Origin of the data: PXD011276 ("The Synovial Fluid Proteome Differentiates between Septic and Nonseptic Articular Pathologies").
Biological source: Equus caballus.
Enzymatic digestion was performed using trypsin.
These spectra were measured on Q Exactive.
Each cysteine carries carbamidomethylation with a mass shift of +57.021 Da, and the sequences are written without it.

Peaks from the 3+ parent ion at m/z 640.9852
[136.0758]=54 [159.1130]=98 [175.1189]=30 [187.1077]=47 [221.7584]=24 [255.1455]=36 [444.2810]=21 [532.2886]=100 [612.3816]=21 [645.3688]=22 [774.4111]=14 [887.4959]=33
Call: SVASEEMNSVLEIPYPR, 90%
Elemental formula: C83H133N21O29S
Explained intensity: 87%
Backbone bonds with an ion: 6 of 16
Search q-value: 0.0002
Organism: Equus caballus
Assignments: 136.0758 = imm Y | 159.1130 = a2 | 175.1189 = y1 | 187.1077 = b2 | 255.1455 = y2-17 | 532.2886 = y4 | 645.3688 = y5 | 774.4111 = y6 | 887.4959 = y7